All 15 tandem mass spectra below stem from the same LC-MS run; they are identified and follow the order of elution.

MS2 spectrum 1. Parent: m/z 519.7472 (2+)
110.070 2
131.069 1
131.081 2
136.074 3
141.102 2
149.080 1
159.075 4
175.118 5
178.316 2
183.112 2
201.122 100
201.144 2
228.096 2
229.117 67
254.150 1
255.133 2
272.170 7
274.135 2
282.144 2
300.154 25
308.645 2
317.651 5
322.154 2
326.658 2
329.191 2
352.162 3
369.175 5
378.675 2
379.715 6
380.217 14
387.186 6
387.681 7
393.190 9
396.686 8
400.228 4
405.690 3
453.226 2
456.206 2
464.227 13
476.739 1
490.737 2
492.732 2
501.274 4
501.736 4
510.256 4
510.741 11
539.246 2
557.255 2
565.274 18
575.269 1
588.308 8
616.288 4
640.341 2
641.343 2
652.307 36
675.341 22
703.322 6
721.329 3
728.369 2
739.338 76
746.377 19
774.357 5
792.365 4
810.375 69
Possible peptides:
1) DLASSTAAM[Oxidation]R (0.99)
Formula: C40H71N13O17S | Bonds covered: 8 of 9
Ion assignments: 131.081: internal AS-CO; 159.075: internal AS; 175.118: y1; 201.122: a2; 229.117: b2; 274.135: y5-H2O++; 282.144: b3-H2O; 300.154: b3; 317.651: y6-H2O++; 322.154: y2; 326.658: y6++; 329.191: y3-CH4SO; 369.175: b4-H2O; 387.186: b4; 393.190: y3; 396.686: y8-H2O++; 400.228: y4-CH4SO; 405.690: y8++; 453.226: y9-H2O++; 456.206: b5-H2O; 464.227: y4; 501.274: y5-CH4SO; 510.741: parent-H2O++; 557.255: b6-H2O; 565.274: y5; 575.269: b6; 588.308: y6-CH4SO; 652.307: y6; 675.341: y7-CH4SO; 721.329: y7-H2O; 739.338: y7; 746.377: y8-CH4SO; 792.365: y8-H2O; 810.375: y8

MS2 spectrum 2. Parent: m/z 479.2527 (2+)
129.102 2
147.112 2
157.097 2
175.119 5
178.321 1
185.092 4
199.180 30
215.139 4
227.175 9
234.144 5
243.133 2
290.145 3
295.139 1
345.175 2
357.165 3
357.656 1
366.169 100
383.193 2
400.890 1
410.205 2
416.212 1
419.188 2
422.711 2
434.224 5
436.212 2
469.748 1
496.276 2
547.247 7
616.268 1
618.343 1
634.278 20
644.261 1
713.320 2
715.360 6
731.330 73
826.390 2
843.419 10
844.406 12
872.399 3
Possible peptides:
1) LLPSQEDR (0.99)
Formula: C40H68N12O15 | Bonds covered: 7 of 7
Ion assignments: 157.097: internal PS-CO; 175.119: y1; 185.092: internal PS; 199.180: a2; 227.175: b2; 290.145: y2; 357.165: y6-H2O++; 357.656: y6-NH3++; 366.169: y6++; 419.188: y3; 422.711: y7++; 547.247: y4; 616.268: y5-H2O; 634.278: y5; 713.320: y6-H2O; 731.330: y6

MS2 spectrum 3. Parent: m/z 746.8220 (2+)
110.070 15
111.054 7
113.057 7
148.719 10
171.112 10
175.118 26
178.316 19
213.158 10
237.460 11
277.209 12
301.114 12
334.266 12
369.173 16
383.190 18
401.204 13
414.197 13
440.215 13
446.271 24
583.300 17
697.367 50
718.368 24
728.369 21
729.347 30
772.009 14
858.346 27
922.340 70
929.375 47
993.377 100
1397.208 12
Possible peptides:
1) IGETVAGEGC[Nethylmaleimide]EM[Oxidation]R (0.90)
Formula: C59H97N17O24S2 | Bonds covered: 5 of 12
Ion assignments: 171.112: b2; 175.118: y1; 383.190: b4-H2O; 401.204: b4; 858.346: y7-CH4SO; 922.340: y7; 929.375: y8-CH4SO; 993.377: y8

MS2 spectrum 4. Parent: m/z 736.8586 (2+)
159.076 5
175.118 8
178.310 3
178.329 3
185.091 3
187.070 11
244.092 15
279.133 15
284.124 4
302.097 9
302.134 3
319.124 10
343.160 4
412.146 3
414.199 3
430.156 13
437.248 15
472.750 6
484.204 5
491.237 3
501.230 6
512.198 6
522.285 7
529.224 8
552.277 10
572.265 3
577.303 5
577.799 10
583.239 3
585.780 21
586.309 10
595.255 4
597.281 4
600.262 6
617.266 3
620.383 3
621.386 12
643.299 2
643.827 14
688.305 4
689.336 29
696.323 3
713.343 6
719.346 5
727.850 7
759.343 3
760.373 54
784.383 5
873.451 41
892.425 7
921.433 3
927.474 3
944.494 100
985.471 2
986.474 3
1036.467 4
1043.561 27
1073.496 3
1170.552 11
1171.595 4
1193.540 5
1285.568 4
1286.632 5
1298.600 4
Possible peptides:
1) GEDQVALAHDYVR (0.99)
Formula: C63H97N19O22 | Bonds covered: 10 of 12
Ion assignments: 159.076: a2; 175.118: y1; 187.070: b2; 244.092: internal DQ; 302.097: b3; 343.160: internal DQV; 412.146: b4-H2O; 414.199: internal DQVA; 430.156: b4; 437.248: y3; 472.750: y8++; 501.230: a5; 512.198: b5-NH3; 522.285: y9++; 529.224: b5; 552.277: y4; 572.265: a6; 577.303: y10-H2O++; 577.799: y10-NH3++; 583.239: b6-NH3; 586.309: y10++; 600.262: b6; 643.827: y11++; 689.336: y5; 696.323: b7-NH3; 713.343: b7; 727.850: parent-H2O++; 760.373: y6; 784.383: b8; 873.451: y7; 921.433: b9; 927.474: y8-NH3; 944.494: y8; 1036.467: b10; 1043.561: y9; 1298.600: b12

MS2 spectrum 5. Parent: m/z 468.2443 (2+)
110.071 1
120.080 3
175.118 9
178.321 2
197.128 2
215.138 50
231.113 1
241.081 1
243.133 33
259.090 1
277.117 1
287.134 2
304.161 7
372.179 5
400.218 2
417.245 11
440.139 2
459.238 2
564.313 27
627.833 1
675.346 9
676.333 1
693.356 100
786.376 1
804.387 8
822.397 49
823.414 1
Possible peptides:
1) LEEFLER (0.99)
Formula: C42H66N10O14 | Bonds covered: 6 of 6
Ion assignments: 120.080: F immonium; 175.118: y1; 215.138: a2; 241.081: internal EE-H2O; 243.133: b2; 259.090: internal EE; 277.117: internal EF; 287.134: y2-NH3; 304.161: y2; 372.179: b3; 400.218: y3-NH3; 417.245: y3; 459.238: parent-H2O++; 564.313: y4; 675.346: y5-H2O; 676.333: y5-NH3; 693.356: y5; 804.387: y6-H2O; 822.397: y6

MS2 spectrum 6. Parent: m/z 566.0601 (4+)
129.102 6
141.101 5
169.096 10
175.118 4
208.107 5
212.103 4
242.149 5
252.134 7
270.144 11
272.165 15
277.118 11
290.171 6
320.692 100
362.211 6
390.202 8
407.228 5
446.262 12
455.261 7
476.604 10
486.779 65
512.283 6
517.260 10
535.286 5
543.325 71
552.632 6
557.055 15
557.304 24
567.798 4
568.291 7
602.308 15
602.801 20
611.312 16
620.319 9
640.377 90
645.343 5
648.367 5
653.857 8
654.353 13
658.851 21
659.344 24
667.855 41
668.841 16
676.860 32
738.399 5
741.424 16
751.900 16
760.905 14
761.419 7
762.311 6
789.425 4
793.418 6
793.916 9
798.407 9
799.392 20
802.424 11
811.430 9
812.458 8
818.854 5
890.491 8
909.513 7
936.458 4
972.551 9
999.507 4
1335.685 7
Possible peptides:
1) QPKPPMHPPAASLPATPPASIR (0.90)
Formula: C102H165N29O27S | Bonds covered: 7 of 21 | Protein: GAF domain-containing protein (FGENESH: predicted gene_2.570, A0A0K3CAH2)
Ion assignments: 169.096: b3-NH3++; 175.118: y1; 208.107: b2-H2O; 252.134: internal PAT-H2O; 270.144: internal PAT; 272.165: y5++; 320.692: y6++; 362.211: y7-H2O++; 455.261: y9++; 535.286: internal PATPPA; 543.325: y5; 567.798: b11-H2O++; 568.291: b11-NH3++; 611.312: b12-H2O++; 620.319: b12++; 640.377: y6; 667.855: b13-H2O++; 676.860: b13++; 741.424: y7; 751.900: b15-H2O++; 760.905: b15++; 798.407: b7-H2O; 799.392: b7-NH3; 802.424: b16-H2O++; 811.430: b16++; 812.458: y8; 909.513: y9; 1335.685: b13-NH3

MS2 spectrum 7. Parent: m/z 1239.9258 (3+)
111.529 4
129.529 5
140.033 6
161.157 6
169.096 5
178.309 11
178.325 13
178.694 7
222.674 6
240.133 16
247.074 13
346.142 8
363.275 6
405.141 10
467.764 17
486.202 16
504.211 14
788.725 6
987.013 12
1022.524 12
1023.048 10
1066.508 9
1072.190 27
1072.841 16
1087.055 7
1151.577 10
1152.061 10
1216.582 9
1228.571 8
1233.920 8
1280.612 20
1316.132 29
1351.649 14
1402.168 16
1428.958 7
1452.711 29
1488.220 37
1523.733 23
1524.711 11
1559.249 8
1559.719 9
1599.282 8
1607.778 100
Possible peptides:
1) MDVGTPAAATTAAEEEEAPSATTENAAPVPPQPRPSR (0.90)
Formula: C155H249N45O59S | Bonds covered: 15 of 36
Ion assignments: 169.096: internal PA; 240.133: internal PAA; 247.074: b2; 346.142: b3; 467.764: y8++; 486.202: b5-H2O; 504.211: b5; 987.013: y19++; 1022.524: y20++; 1087.055: y21++; 1151.577: y22++; 1233.920: parent-H2O+++; 1280.612: y24++; 1316.132: y25++; 1351.649: y26++; 1402.168: y27++; 1488.220: y29++; 1523.733: y30++; 1559.249: y31++; 1607.778: y32++

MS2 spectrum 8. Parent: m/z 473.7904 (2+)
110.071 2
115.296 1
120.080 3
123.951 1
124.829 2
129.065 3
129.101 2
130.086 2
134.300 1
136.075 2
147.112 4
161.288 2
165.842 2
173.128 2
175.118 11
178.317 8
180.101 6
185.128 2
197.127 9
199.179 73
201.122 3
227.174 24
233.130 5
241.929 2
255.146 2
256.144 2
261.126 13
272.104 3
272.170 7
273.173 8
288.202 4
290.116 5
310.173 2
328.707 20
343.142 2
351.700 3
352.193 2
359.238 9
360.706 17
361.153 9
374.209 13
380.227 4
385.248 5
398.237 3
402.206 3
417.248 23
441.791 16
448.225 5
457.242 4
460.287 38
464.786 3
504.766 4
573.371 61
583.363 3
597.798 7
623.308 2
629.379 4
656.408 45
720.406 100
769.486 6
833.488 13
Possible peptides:
1) LLM[Oxidation]LTAIR (0.99)
Formula: C42H79N11O11S | Bonds covered: 7 of 7
Ion assignments: 175.118: y1; 185.128: internal AI; 199.179: a2; 227.174: b2; 233.130: internal LM[Oxidation]-CO; 261.126: internal LM[Oxidation]; 288.202: y2; 328.707: y6-CH4SO++; 351.700: y6-H2O++; 352.193: y6-NH3++; 359.238: y3; 360.706: y6++; 374.209: b3; 385.248: y7-CH4SO++; 417.248: y7++; 441.791: parent-CH4SO++; 460.287: y4; 464.786: parent-H2O++; 573.371: y5; 656.408: y6-CH4SO; 720.406: y6; 769.486: y7-CH4SO; 833.488: y7

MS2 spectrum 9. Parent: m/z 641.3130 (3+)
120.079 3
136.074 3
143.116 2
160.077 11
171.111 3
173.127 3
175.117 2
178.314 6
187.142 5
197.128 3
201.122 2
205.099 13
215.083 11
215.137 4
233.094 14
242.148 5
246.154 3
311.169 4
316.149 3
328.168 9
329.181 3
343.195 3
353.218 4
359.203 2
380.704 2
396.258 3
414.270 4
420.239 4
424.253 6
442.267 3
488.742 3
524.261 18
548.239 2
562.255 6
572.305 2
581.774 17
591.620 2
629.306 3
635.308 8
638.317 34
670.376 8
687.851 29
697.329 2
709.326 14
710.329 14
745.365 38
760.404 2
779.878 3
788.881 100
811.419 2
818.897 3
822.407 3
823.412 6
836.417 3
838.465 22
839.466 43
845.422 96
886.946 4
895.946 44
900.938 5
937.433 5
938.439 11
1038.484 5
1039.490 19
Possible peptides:
1) MTLSDVLDASEGSTRPSR (0.99)
Formula: C77H132N24O31S | Bonds covered: 12 of 17 | Protein: Proteophosphoglycan ppg4 (FGENESH: predicted gene_6.132, A0A0K3CC98)
Ion assignments: 173.127: internal LS-CO; 175.117: y1; 187.142: internal TL-CO; 197.128: internal TL-H2O; 201.122: internal LS; 205.099: a2; 215.083: b2-H2O; 215.137: internal TL; 233.094: b2; 316.149: internal LSD; 328.168: b3-H2O; 359.203: y3; 380.704: y7++; 488.742: y9++; 524.261: y10++; 548.239: b5; 581.774: y11++; 635.308: parent-H2O+++; 638.317: y12++; 687.851: y13++; 745.365: y14++; 779.878: y15-H2O++; 788.881: y15++; 836.417: y16-H2O++; 845.422: y16++; 886.946: y17-H2O++; 895.946: y17++
Further peaks fit a co-eluting peptide: GLASLPAPPELSK, charge 2, m/z 640.37; its peaks: 171.111: b2; 242.148: b3; 329.181: b4; 442.267: b5; 670.376: y6; 838.465: y8

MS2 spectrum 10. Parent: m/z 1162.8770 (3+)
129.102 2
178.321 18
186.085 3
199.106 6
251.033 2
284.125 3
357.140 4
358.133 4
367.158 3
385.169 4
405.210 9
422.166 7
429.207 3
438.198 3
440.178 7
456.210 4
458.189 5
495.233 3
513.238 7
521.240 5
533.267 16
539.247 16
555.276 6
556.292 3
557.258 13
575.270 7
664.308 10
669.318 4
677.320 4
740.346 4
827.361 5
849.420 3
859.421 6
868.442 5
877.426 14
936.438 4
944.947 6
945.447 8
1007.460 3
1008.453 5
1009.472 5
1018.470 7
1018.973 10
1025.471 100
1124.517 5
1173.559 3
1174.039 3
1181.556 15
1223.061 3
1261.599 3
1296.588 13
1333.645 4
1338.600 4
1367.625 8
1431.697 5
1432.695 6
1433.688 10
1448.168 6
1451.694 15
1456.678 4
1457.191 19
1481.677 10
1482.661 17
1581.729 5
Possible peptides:
1) EGSTTVPGWHGAASLPEGTAVNADGVPTYMGASGNK (0.90)
Formula: C149H228N42O53S | Bonds covered: 12 of 35
Ion assignments: 129.102: y1-H2O; 186.085: internal NA; 199.106: internal PT; 284.125: internal PEG; 357.140: b4-H2O; 358.133: internal NADG; 385.169: internal PEGT; 405.210: y4; 456.210: internal PEGTA; 458.189: b5-H2O; 513.238: y10++; 533.267: y6; 555.276: internal PEGTAV; 557.258: b6-H2O; 575.270: b6; 664.308: y7; 827.361: y8; 944.947: b20-H2O++; 945.447: b20-H2O++ isotope; 1007.460: y10-H2O; 1008.453: y10-NH3; 1009.472: y21-H2O++; 1018.470: y21++; 1018.973: y21++ isotope; 1025.471: y10; 1181.556: y12; 1223.061: b26-NH3++; 1296.588: y13; 1338.600: b14; 1367.625: y14; 1433.688: b15-H2O; 1448.168: y30-NH3++; 1451.694: b15; 1456.678: y30++; 1481.677: y15

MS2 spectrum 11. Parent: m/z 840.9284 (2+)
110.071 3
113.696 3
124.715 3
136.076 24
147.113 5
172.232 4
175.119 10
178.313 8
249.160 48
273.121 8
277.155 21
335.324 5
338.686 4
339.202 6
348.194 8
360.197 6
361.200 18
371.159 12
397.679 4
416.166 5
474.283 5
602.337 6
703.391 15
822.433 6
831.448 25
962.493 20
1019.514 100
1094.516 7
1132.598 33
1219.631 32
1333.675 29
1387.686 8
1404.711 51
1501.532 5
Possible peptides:
1) YIANSLGMQTQIWR (0.99)
Formula: C75H117N21O21S | Bonds covered: 12 of 13
Ion assignments: 136.076: Y immonium; 175.119: y1; 249.160: a2; 273.121: internal ANS; 277.155: b2; 348.194: b3; 361.200: y2; 474.283: y3; 602.337: y4; 703.391: y5; 831.448: y6; 962.493: y7; 1019.514: y8; 1132.598: y9; 1219.631: y10; 1333.675: y11; 1387.686: y12-NH3; 1404.711: y12

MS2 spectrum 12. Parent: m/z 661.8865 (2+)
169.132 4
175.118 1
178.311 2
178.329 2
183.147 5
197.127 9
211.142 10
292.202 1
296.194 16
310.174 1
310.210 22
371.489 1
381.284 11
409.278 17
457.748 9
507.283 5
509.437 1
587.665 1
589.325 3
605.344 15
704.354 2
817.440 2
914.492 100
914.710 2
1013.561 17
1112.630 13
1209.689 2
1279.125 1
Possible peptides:
1) LPVVPLDETLAR (0.99)
Formula: C60H103N15O18 | Bonds covered: 8 of 11
Ion assignments: 169.132: internal PV-CO; 175.118: y1; 183.147: a2; 197.127: internal PV; 211.142: b2; 292.202: b3-H2O; 296.194: internal PVV; 310.210: b3; 381.284: a4; 409.278: b4; 457.748: y8++; 507.283: y9++; 589.325: y5; 605.344: y11++; 704.354: y6; 817.440: y7; 914.492: y8; 1013.561: y9; 1112.630: y10; 1209.689: y11

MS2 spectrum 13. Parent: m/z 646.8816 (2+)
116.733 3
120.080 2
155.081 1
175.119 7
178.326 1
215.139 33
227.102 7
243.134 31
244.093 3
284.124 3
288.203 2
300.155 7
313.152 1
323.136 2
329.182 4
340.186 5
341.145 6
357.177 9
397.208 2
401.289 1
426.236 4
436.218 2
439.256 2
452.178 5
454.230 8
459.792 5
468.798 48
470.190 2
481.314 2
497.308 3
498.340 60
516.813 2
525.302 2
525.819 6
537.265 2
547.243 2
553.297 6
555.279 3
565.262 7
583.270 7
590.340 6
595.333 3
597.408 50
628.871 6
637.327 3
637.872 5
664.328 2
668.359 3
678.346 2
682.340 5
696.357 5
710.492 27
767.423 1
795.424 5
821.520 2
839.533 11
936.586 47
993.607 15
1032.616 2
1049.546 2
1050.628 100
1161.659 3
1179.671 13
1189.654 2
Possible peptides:
1) IEGGPEIVPLIR (0.99)
Formula: C59H101N15O17 | Bonds covered: 11 of 11 | Protein: 3-methyl-2-oxobutanoate hydroxymethyltransferase (FGENESH: predicted gene_1.69, A0A0K3C5U5)
Ion assignments: 155.081: internal GP; 175.119: y1; 215.139: a2; 227.102: internal PE; 243.134: b2; 244.093: internal EGG; 284.124: internal GPE; 288.203: y2; 300.155: b3; 329.182: a4; 340.186: internal PEI; 341.145: internal EGGP; 357.177: b4; 397.208: internal GPEI; 401.289: y3; 426.236: a5; 436.218: b5-H2O; 439.256: internal PEIV; 454.230: b5; 459.792: y8-H2O++; 468.798: y8++; 481.314: y4-NH3; 497.308: y9++; 498.340: y4; 516.813: y10-H2O++; 525.819: y10++; 555.279: a6; 565.262: b6-H2O; 583.270: b6; 590.340: y11++; 597.408: y5; 637.872: parent-H2O++; 668.359: a7; 678.346: b7-H2O; 696.357: b7; 710.492: y6; 795.424: b8; 821.520: y7-H2O; 839.533: y7; 936.586: y8; 993.607: y9; 1032.616: y10-H2O; 1050.628: y10; 1161.659: y11-H2O; 1179.671: y11

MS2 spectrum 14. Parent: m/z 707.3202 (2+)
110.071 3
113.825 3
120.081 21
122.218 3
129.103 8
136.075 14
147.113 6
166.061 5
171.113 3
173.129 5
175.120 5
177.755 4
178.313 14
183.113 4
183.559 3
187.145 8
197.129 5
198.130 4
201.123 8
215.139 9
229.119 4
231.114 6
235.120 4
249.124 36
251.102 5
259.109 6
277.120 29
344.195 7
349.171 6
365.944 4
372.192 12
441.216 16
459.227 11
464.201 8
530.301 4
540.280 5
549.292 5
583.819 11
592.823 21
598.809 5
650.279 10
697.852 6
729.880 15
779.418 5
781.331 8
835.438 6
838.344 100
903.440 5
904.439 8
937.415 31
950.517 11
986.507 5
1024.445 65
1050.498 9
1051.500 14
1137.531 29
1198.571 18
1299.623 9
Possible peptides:
1) EFLSVGMWDSDK (0.99)
Formula: C63H92N14O21S | Bonds covered: 9 of 11
Ion assignments: 120.081: F immonium; 129.103: y1-H2O; 147.113: y1; 173.129: internal LS-CO; 183.113: internal LS-H2O; 201.123: internal LS; 249.124: a2; 259.109: b2-H2O; 277.120: b2; 349.171: y3; 372.192: b3-H2O; 459.227: b4-H2O; 464.201: y4; 650.279: y5; 781.331: y6; 838.344: y7; 937.415: y8; 1024.445: y9; 1137.531: y10

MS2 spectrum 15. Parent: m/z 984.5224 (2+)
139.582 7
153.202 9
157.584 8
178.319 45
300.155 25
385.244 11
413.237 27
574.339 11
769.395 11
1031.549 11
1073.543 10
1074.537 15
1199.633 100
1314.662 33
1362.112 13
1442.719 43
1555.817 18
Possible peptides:
1) LDALLGADPASADALALQSR (0.90)
Formula: C84H142N24O30 | Bonds covered: 7 of 19 | Protein: FGENESH: predicted gene_15.147 protein (FGENESH: predicted gene_15.147, A0A0K3CRA3)
Ion assignments: 300.155: b3; 385.244: a4; 413.237: b4; 574.339: y5; 769.395: b8; 1031.549: y10; 1199.633: y12; 1314.662: y13; 1442.719: y15; 1555.817: y16

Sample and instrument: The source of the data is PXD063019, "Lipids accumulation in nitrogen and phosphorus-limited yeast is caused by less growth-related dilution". The study covers Yarrowia lipolytica and Rhodotorula toruloides. The study tests whether lipid accumulation in nitrogen- or phosphorus-limited oleaginous yeasts comes from higher lipid biosynthetic flux or from less dilution by growth, using 13C-glucose tracing and quantitative proteomics in Rhodotorula toruloides and Yarrowia lipolytica. These runs are label-free, absolute-quantification proteomics of R. toruloides lysate spiked with the UPS2 standard and fractionated by reverse-phase HPLC. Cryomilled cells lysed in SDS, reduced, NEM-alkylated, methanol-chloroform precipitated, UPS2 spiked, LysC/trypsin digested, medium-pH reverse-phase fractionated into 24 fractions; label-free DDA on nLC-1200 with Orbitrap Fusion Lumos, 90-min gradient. Experimental condition: strain: IFO0880; material: cells; method: label-free data-dependent acquisition, Orbitrap Fusion Lumos. Protein digestion was performed with trypsin. For these spectra the fragmentation method was HCD.